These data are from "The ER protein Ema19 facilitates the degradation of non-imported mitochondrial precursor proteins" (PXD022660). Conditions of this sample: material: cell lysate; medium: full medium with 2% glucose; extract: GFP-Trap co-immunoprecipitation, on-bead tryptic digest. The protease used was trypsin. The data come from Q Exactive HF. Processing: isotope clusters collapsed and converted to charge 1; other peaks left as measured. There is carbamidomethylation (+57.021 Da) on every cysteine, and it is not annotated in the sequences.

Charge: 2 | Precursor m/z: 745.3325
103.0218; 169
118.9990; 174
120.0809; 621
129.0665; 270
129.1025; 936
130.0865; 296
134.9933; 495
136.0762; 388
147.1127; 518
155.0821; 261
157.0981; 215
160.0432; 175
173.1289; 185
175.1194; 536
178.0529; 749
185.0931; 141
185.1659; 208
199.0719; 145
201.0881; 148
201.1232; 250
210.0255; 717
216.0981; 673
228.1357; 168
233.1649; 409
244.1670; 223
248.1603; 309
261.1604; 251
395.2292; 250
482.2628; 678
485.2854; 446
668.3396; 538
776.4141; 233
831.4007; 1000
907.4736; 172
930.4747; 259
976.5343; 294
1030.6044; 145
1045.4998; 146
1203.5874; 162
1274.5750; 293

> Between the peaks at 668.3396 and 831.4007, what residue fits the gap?
The peaks are 163.0611 apart, matching tyrosine (Y) with residue mass 163.0633.

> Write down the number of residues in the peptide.
The peptide is 12 residues long.

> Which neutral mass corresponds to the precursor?
Mass (neutral) 1488.650 Da, computed as (m/z − 1.00728) × 2.

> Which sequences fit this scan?
TNNDDVYWSFTK
Probability correct: 0.99

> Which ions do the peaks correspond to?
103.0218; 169 unassigned
118.9990; 174 unassigned
120.0809; 621 imm. F
129.0665; 270 unassigned
129.1025; 936 y1-H2O
130.0865; 296 y1-NH3
134.9933; 495 unassigned
136.0762; 388 imm. Y
147.1127; 518 y1
155.0821; 261 unassigned
157.0981; 215 unassigned
160.0432; 175 unassigned
173.1289; 185 unassigned
175.1194; 536 unassigned
178.0529; 749 unassigned
185.0931; 141 unassigned
185.1659; 208 unassigned
199.0719; 145 b2-NH3
201.0881; 148 unassigned
201.1232; 250 unassigned
210.0255; 717 unassigned
216.0981; 673 b2
228.1357; 168 unassigned
233.1649; 409 unassigned
244.1670; 223 unassigned
248.1603; 309 y2
261.1604; 251 unassigned
395.2292; 250 y3
482.2628; 678 y4
485.2854; 446 unassigned
668.3396; 538 y5
776.4141; 233 unassigned
831.4007; 1000 y6
907.4736; 172 unassigned
930.4747; 259 y7
976.5343; 294 unassigned
1030.6044; 145 unassigned
1045.4998; 146 y8
1203.5874; 162 unassigned
1274.5750; 293 y10

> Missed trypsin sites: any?
None were missed.